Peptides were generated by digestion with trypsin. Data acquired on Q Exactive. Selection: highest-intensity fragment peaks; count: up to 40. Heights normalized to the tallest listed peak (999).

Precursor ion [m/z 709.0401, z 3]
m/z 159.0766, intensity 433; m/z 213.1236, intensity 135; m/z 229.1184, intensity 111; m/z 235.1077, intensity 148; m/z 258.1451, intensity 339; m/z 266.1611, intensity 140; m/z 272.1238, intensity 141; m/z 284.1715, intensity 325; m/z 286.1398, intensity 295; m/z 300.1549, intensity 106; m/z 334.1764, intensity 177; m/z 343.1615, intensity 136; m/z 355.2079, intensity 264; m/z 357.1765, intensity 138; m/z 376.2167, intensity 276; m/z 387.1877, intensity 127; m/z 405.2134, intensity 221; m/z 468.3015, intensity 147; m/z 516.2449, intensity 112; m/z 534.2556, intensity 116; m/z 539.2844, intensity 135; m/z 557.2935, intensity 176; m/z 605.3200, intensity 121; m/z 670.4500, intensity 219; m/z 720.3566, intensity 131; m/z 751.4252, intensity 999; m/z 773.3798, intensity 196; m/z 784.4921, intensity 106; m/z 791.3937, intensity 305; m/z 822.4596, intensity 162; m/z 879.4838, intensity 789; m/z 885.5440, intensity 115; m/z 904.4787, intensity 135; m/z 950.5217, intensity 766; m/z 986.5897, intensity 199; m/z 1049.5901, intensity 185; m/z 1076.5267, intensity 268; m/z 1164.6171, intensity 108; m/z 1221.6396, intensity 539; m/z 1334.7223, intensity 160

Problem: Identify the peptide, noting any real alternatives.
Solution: TGVEGLYAIGDVAGAPWLAHK 0.99

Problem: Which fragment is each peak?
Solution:
- 284.1715: y2+
- 355.2079: y3+
- 751.4252: y6+
- 376.2167: y6++
- 822.4596: y7+
- 879.4838: y8+
- 950.5217: y9+
- 1049.5901: y10+
- 1164.6171: y11+
- 1221.6396: y12+
- 1334.7223: y13+
- 159.0766: b2+
- 258.1451: b3+
- 387.1877: b4+
- 557.2935: b6+
- 720.3566: b7+
- 791.3937: b8+
- 904.4787: b9+
- 1076.5267: b11+
- 266.1611: y2-H2O+
- 539.2844: b6-H2O+
- 773.3798: b8-H2O+
- 229.1184: int(VE)
- 235.1077: int(YA)
- 272.1238: int(GDV)
- 286.1398: int(GVE)
- 300.1549: int(EGL)
- 334.1764: int(GLY)
- 343.1615: int(GVEG)
- 357.1765: int(AIGD)
- 405.2134: int(GLYA)
- 605.3200: int(PWLAH)

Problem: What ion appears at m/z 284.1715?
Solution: m/z 284.1715, ion y2+, the last 2 residues (HK), charge 1+.